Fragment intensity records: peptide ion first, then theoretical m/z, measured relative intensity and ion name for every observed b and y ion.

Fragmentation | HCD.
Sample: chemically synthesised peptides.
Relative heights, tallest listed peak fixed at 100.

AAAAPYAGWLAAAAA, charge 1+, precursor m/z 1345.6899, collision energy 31
<pre>
(143.08,5) = b2
(214.12,17) = b3
(285.16,27) = b4
(382.21,13) = b5
(545.27,57) = b6
(616.31,32) = b7
(673.33,26) = b8
(859.41,65) = b9
(972.49,100) = b10
(1043.53,61) = b11
(1061.54,10) = y11
(1114.57,35) = b12
(1185.61,20) = b13
</pre>

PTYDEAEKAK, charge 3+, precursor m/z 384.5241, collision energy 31
<pre>
(147.11,39) = y1
(199.11,42) = b2
(218.15,47) = y2
(238.15,4) = y4 2+
(273.67,14) = y5 2+
(338.19,4) = y6 2+
(346.24,46) = y3
(362.17,9) = b3
(395.70,9) = y7 2+
(475.29,58) = y4
(477.20,84) = b4
(527.76,23) = y9 2+
(546.32,53) = y5
(606.24,28) = b5
(675.37,35) = y6
(677.28,5) = b6
(790.39,100) = y7
(953.46,9) = y8
</pre>

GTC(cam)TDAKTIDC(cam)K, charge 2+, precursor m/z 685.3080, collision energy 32
<pre>
(147.11,12) = y1
(159.08,10) = b2
(307.14,100) = y2
(319.11,7) = b3
(418.22,1) = y7 2+
(420.15,3) = b4
(422.17,24) = y3
(475.73,3) = y8 2+
(526.26,5) = y9 2+
(535.18,3) = b5
(535.25,10) = y4
(606.27,41) = y10 2+
(636.30,29) = y5
(656.80,9) = y11 2+
(734.31,3) = b7
(764.40,16) = y6
(835.43,26) = y7
(948.45,6) = b9
(950.46,29) = y8
(1051.51,31) = y9
(1063.47,27) = b10
(1211.54,12) = y10
(1223.50,3) = b11
</pre>

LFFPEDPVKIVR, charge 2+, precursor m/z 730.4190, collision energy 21
<pre>
(175.12,3) = y1
(261.16,30) = b2
(274.19,2) = y2
(387.27,1) = y3
(408.23,14) = b3
(526.81,90) = y9 2+
(600.34,100) = y10 2+
(673.88,9) = y11 2+
(711.49,20) = y6
(749.35,11) = b6
(826.51,4) = y7
(955.56,3) = y8
(1052.61,46) = y9
(1199.68,7) = y10
(1285.72,1) = b11
</pre>

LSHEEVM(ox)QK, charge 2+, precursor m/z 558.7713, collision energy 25
<pre>
(147.11,4) = y1
(201.12,3) = b2
(275.17,3) = y2
(338.18,8) = b3
(422.21,4) = y3
(458.71,100) = y7 2+
(467.22,7) = b4
(502.23,32) = y8 2+
(521.28,4) = y4
(596.27,3) = b5
(650.32,10) = y5
(695.34,4) = b6
(779.36,17) = y6
(842.37,4) = b7
(916.42,5) = y7
(970.43,4) = b8
(1003.45,1) = y8
</pre>

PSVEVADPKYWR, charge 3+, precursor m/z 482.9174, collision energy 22
<pre>
(185.09,2) = b2
(375.21,100) = y5 2+
(413.20,3) = b4
(512.27,3) = b5
(517.77,2) = y8 2+
(524.26,5) = y3
(582.30,4) = y9 2+
(583.31,2) = b6
(631.83,8) = y10 2+
(652.36,2) = y4
(675.35,12) = y11 2+
(698.34,30) = b7
(749.41,1) = y5
</pre>

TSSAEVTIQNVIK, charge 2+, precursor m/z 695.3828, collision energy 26
<pre>
(147.11,14) = y1
(189.09,11) = b2
(260.20,12) = y2
(276.12,5) = b3
(347.16,13) = b4
(359.27,5) = y3
(473.31,13) = y4
(476.20,19) = b5
(575.27,19) = b6
(601.37,24) = y5
(644.86,2) = y12 2+
(676.31,4) = b7
(714.45,22) = y6
(789.40,3) = b8
(815.50,100) = y7
(914.57,66) = y8
(1031.50,4) = b10
(1043.61,43) = y9
(1114.65,27) = y10
(1130.57,5) = b11
(1201.68,17) = y11
(1243.65,3) = b12
</pre>

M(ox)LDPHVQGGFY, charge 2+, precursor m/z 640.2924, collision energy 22
<pre>
(182.08,100) = y1
(261.13,31) = b2
(329.15,28) = y2
(376.15,25) = b3
(443.19,10) = y4
(447.71,3) = b8 2+
(476.22,30) = b9 2+
(549.76,48) = b10 2+
(571.25,5) = y5
(610.27,5) = b5
(670.32,3) = y6
(709.33,14) = b6
(807.38,3) = y7
(837.39,25) = b7
(894.41,9) = b8
(904.43,46) = y8
(951.44,58) = b9
(1019.46,30) = y9
(1098.50,71) = b10
(1132.54,3) = y10
</pre>

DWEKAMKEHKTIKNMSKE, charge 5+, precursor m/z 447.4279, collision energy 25
<pre>
(148.06,58) = y1
(276.16,11) = y2
(302.11,58) = b2
(304.64,11) = y5 2+
(360.20,74) = y9 3+
(363.19,32) = y3
(385.85,11) = b9 3+
(405.89,100) = y10 3+
(425.23,21) = y7 2+
(428.54,79) = b10 3+
(462.23,16) = b11 3+
(475.75,84) = y8 2+
(491.60,37) = y12 3+
(494.23,16) = y4
(509.74,16) = b8 2+
(535.28,26) = y13 3+
(539.80,26) = y9 2+
(542.62,37) = b13 3+
(558.96,53) = y14 3+
(578.27,37) = b9 2+
(601.66,16) = y15 3+
(608.27,16) = y5
</pre>